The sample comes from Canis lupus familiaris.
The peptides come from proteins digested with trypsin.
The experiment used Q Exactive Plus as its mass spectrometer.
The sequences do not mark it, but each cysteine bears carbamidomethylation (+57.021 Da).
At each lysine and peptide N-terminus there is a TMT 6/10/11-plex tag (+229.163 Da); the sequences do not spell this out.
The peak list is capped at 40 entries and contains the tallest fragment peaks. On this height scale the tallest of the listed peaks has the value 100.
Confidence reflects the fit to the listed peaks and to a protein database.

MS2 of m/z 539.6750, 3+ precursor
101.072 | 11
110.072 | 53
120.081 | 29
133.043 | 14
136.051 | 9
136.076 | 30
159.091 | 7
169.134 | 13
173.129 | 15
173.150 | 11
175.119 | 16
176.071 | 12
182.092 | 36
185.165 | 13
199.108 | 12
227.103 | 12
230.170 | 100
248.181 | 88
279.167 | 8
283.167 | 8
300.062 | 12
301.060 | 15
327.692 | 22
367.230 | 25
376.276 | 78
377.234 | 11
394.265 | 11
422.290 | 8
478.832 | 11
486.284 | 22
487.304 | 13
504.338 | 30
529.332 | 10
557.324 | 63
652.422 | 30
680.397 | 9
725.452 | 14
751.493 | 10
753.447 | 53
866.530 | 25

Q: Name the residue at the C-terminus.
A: It is lysine (K).

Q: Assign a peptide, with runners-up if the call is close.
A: {"AGQAPVLVIYK": "99%"}

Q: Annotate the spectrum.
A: 101.072 (imm. Q), 136.076 (imm. Y), 230.170 (intact tag), 376.276 (y1), 486.284 (b3), 529.332 (a4), 557.324 (b4), 652.422 (y3), 725.452 (a6), 751.493 (y4), 753.447 (b6), 866.530 (b7)

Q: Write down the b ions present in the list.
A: b3, b4, b6 and b7.

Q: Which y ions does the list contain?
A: y1, y3 and y4.